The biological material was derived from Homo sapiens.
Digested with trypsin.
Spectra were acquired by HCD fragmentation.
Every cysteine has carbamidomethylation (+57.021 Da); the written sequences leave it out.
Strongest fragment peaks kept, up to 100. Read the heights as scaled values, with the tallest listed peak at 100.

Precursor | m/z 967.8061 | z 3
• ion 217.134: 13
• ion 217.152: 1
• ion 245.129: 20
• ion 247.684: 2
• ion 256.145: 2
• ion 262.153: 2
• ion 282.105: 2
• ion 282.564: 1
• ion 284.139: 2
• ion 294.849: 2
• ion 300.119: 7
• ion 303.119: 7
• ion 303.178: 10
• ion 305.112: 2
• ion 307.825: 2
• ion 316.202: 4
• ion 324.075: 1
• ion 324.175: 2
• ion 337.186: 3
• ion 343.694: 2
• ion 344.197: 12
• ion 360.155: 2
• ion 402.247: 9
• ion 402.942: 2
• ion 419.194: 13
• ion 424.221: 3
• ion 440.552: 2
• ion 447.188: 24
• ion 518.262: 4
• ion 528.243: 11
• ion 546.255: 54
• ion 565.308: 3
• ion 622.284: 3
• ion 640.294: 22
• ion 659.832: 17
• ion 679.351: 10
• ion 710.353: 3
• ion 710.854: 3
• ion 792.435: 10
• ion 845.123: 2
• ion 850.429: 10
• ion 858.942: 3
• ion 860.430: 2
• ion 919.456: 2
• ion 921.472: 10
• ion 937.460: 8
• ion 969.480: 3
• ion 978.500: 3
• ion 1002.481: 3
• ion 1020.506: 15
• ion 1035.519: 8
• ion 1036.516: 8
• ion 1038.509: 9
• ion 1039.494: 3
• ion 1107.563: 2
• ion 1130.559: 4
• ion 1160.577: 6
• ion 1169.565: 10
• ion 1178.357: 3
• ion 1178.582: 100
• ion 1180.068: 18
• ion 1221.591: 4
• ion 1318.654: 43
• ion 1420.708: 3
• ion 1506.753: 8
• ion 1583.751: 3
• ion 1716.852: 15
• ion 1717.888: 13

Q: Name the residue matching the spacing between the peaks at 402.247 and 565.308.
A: Observed 163.061, residue mass 163.063, matched to tyrosine (Y).

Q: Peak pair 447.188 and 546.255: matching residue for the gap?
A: The step is 99.067; valine (V) has residue mass 99.068 and matches it.

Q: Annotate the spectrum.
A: 217.134 PF-CO internal | 245.129 PF internal | 256.145 PW-CO internal | 282.105 b3-H2O | 284.139 PW internal | 300.119 b3 | 303.178 y3 | 337.186 PPAA internal | 344.197 PFV internal | 360.155 DPF internal | 402.247 y4 | 419.194 a4 | 424.221 PPAAS internal | 447.188 b4 | 518.262 y9^2 | 528.243 b5-H2O | 546.255 b5 | 565.308 y5 | 659.832 y11^2 | 679.351 y6 | 710.353 y12^2 | 710.854 y12^2 isotope | 792.435 y7 | 850.429 y15-NH3^2 | 858.942 y15^2 | 921.472 y8 | 969.480 b10 | 1035.519 y9 | 1036.516 y9 isotope | 1169.565 y22-H2O^2 | 1178.582 y22^2 | 1221.591 y10 | 1318.654 y11 | 1506.753 y13 | 1583.751 b16 | 1716.852 y15

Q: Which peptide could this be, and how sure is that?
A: SDPFVPPAASSEPLSTPWNELNYVGGR[Methyl]
How sure: 0.99

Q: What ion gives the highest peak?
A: Peak at m/z 1178.582, assigned y22^2: the last 22 residues (PPAASSEPLSTPWNELNYVGGR), charge 2+.

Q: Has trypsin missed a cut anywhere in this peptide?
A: The peptide contains none.